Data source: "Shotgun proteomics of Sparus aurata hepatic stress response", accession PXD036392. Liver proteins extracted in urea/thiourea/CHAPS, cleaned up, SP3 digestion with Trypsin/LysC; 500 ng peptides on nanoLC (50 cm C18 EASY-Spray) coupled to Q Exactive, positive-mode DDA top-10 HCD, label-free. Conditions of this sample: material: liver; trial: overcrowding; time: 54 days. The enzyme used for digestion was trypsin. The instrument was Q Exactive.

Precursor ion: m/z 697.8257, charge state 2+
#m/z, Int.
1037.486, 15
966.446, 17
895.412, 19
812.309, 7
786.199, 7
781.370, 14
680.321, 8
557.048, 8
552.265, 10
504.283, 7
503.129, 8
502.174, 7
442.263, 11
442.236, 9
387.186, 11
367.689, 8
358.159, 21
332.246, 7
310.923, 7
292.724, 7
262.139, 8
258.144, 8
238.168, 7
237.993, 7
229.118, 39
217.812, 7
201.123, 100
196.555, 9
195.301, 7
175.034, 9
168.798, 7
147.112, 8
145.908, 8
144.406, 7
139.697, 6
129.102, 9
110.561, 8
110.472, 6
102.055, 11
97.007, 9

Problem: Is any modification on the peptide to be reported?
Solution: No reportable modification.

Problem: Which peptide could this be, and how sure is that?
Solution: {"DLEAANTQFEEK": "99%"}

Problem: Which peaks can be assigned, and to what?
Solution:
y1 147.112
y4 552.265
y5 680.321
y6 781.370
y7 895.412
y8 966.446
y9 1037.486
b2 229.118
b3 358.159
y1-H2O 129.102
y2-H2O 258.144
y3-H2O 387.186
a2 201.123
imm E 102.055

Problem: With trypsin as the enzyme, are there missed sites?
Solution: No.

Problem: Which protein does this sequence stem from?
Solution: Myosin, heavy chain 11a, smooth muscle (MYH11, A0A671WNR2), residues 1393 to 1404.

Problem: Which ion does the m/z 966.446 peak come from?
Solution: It is y8 at m/z 966.446: the last 8 residues (ANTQFEEK), charge 1+.